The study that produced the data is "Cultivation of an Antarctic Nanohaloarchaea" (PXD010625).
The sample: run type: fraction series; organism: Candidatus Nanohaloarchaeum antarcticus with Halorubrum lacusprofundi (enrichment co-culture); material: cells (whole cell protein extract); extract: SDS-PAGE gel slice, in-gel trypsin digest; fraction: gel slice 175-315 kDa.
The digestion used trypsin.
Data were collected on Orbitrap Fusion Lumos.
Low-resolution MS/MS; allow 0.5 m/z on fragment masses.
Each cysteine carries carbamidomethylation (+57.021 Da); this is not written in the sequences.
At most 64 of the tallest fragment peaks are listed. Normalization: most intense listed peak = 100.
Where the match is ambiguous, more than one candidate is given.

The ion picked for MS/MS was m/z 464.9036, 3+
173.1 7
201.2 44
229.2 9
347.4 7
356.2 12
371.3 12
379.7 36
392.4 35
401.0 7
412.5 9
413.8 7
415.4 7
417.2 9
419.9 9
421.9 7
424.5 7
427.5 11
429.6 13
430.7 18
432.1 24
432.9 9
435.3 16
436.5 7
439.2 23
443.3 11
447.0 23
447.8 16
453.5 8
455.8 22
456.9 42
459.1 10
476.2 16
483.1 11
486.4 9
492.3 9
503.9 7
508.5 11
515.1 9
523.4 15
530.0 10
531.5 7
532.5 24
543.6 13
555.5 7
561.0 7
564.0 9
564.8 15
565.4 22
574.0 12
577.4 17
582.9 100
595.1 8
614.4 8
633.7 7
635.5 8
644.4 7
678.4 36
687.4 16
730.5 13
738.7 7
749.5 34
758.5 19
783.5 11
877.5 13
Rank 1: DITGEKATTEATR
P(correct): 99%
Lower-ranked matches: none close
Calculated mass: 1391.6892 Da
Neutral mass: 1391.689 Da
Explained peaks: y11++ 582.9, a2 201.2, y6 678.4, y7 749.5, y10++ 532.5, y8++ 439.2, y5 577.4, y4 476.2, y8 877.5, b2 229.2, y9++ 503.9, b6 644.4, y3 347.4